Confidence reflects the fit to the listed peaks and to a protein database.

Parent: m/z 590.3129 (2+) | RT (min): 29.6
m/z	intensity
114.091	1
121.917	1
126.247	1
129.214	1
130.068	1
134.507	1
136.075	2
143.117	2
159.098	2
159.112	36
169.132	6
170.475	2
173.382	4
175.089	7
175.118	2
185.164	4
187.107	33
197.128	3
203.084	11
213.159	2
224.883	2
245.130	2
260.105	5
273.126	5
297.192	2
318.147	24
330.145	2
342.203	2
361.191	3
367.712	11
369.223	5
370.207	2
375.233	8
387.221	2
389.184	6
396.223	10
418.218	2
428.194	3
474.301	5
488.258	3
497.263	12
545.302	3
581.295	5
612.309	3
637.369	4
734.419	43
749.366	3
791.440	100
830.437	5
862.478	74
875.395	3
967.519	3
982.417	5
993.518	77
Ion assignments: 175.118 is y(1); 375.233 is y(3); 474.301 is y(4); 637.369 is y(5); 734.419 is y(6); 367.712 is y(6) 2+; 791.440 is y(7); 396.223 is y(7) 2+; 862.478 is y(8); 993.518 is y(9); 497.263 is y(9) 2+; 187.107 is b(2); 318.147 is b(3); 389.184 is b(4); 387.221 is y(7)-H2O 2+; 488.258 is y(9)-H2O 2+; 428.194 is b(5)-H2O; 159.112 is a(2); 361.191 is a(4); 175.089 is internal-MA-CO; 203.084 is internal-MA; 260.105 is internal-MAG; 136.075 is Y immonium
Call: SVMAGPYVSIR
Confidence in the match: firm
Theoretical neutral mass: 1178.6118 Da | Backbone bonds with an ion: 8 of 10 | Source protein: Bifunctional protein GlmU (glmU2, A0A0D8FUV3) | Residues: 337-347 | Species: Ferrimicrobium acidiphilum | Observed mass: 1178.611 Da | Order taken from the database: S1-V2, S9-I10

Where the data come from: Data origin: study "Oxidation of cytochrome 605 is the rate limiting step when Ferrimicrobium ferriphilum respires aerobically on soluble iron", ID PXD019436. Source species: Ferrimicrobium acidiphilum DSM 19497. Conditions of this sample: strain: DSM 19497; material: cells. The peptides come from proteins digested with trypsin. Spectra from Orbitrap Fusion, fragmentation method HCD.